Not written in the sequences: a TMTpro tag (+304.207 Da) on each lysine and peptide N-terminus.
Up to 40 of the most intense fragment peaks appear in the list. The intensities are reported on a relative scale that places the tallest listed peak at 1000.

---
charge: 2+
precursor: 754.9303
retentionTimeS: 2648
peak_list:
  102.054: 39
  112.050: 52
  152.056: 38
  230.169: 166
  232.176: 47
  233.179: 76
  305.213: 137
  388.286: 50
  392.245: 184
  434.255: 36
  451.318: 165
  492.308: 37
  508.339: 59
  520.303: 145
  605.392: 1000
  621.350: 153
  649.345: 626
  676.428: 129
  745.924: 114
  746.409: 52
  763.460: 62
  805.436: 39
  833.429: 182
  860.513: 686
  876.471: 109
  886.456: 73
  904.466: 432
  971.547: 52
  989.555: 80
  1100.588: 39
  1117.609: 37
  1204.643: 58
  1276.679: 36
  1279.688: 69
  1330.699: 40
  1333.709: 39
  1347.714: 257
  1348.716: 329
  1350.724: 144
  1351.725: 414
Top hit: SQEPSAPGK
Match confidence: 99%
Modified residues: only the fixed ones; Chemical formula: C53[13C]14H111N13[15N]4O21; Calculated monoisotopic mass: 1507.8492 Da; Precursor mass error: -2.1 ppm; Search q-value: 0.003; Neutral mass: 1507.846 Da; Specificity: one end was not made by the enzyme
Fragment matches: 102.054 is immonium E; 305.213 is intact tag; 392.245 is b1; 451.318 is y1; 492.308 is a2; 508.339 is y2; 520.303 is b2; 605.392 is y3; 621.350 is a3; 649.345 is b3; 676.428 is y4; 745.924 is prec-H2O^2+; 763.460 is y5; 805.436 is a5; 833.429 is b5; 860.513 is y6; 876.471 is a6; 886.456 is b6-H2O; 904.466 is b6; 971.547 is y7-H2O; 989.555 is y7; 1100.588 is y8-NH3; 1117.609 is y8

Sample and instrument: The sample: fraction: 1. The digesting enzyme was trypsin. Fragmentation by HCD.